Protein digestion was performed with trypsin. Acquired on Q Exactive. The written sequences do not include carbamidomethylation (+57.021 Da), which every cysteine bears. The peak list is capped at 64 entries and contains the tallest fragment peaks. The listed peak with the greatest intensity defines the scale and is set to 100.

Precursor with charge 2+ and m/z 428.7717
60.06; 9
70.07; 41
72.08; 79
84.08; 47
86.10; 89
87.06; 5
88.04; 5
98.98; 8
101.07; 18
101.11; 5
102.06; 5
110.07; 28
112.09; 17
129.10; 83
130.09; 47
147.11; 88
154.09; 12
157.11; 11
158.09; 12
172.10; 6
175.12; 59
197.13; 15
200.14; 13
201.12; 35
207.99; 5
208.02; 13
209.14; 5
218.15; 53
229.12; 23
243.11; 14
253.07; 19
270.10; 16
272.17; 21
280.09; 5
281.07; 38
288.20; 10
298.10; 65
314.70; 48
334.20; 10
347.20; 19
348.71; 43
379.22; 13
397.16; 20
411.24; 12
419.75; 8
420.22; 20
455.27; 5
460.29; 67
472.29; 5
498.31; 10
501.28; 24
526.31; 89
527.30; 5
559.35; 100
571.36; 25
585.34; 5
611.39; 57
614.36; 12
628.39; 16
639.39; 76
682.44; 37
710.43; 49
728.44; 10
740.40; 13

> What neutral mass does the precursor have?
Computed: 855.529 Da. Method: (m/z − 1.00728) × 2.

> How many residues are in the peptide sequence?
It contains 9 residues.

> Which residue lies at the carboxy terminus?
Lysine, K.

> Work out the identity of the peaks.
y1 = 147.11, y2 = 218.15, b5 = 455.27, b6 = 526.31, b7 = 639.39, b8 = 710.43, y1-H2O = 129.10, y1-NH3 = 130.09, y2-H2O = 200.14, y2-NH3 = 201.12, b8-NH3 2+ = 347.20, a6 = 498.31, a8 = 682.44, imm. V = 72.08, imm. K-NH3 = 84.08, imm. L/I = 86.10, imm. K = 101.11, imm. R-NH3 = 112.09

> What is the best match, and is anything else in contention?
RVAAGALAK
Confidence: 0.98
Close rivals: n/a

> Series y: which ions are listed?
y1 and y2.

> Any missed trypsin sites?
Cleavage did not occur after R1; the total is 1.

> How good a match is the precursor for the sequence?
m/z calculated: 428.7718. Resulting error: -0.2 ppm.

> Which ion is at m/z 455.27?
The ion at m/z 455.27 is b5, corresponding to the first 5 residues (RVAAG), charge 1+.